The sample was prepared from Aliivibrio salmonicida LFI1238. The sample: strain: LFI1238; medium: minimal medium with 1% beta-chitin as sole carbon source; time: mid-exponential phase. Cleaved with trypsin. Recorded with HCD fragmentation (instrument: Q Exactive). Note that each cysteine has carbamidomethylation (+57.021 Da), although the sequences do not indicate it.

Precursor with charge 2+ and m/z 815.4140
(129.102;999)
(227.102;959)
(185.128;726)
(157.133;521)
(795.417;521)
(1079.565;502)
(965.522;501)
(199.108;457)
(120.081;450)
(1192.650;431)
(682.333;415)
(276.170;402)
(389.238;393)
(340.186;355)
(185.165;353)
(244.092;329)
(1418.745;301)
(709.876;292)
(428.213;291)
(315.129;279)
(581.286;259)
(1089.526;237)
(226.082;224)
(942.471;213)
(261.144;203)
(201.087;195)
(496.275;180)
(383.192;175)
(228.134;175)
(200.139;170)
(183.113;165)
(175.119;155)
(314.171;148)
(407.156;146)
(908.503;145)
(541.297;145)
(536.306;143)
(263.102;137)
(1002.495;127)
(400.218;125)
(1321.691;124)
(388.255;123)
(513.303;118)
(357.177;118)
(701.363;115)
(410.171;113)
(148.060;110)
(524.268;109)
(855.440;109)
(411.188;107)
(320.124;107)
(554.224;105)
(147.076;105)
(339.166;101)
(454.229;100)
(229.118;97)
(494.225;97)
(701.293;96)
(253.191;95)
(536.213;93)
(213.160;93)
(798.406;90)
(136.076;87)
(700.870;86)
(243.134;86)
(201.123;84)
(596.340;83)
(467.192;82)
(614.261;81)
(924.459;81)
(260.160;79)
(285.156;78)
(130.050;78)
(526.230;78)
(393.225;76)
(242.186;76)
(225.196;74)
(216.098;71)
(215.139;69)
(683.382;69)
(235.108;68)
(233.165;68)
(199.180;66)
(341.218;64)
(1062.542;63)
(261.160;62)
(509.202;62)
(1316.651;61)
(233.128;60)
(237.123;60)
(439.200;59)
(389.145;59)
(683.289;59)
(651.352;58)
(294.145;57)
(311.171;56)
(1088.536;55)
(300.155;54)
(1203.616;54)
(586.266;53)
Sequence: LAENLSGFDFFKLQ[+0.9840] (prob. 0.99)
PTMs: deamidation on Q14
Calculated mass: 1628.8086 Da
Explained intensity: 30%
Bonds covered: 11 of 13
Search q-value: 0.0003
Observed mass: 1628.813 Da
Order taken from the database: L1-A2, G7-F8
Peak assignments:
| m/z | ion |
|---|---|
| 185.128 | b2 |
| 157.133 | a2 |
| 120.081 | imm. F |
| 389.238 | y3 |
| 428.213 | b4 |
| 315.129 | int(AEN) |
| 1089.526 | y9 |
| 261.144 | y2 |
| 314.171 | b3 |
| 407.156 | int(SGFD) |
| 541.297 | b5 |
| 536.306 | y4 |
| 1002.495 | y8 |
| 400.218 | a4 |
| 513.303 | a5 |
| 357.177 | int(ENL) |
| 410.171 | int(FDF) |
| 148.060 | y1 |
| 524.268 | b5-NH3 |
| 411.188 | b4-NH3 |
| 320.124 | int(GFD) |
| 339.166 | int(ENL-H2O) |
| 798.406 | y6 |
| 243.134 | y2-H2O |
| 467.192 | int(GFDF) |
| 130.050 | y1-H2O |
| 683.382 | y5 |
| 1316.651 | y11 |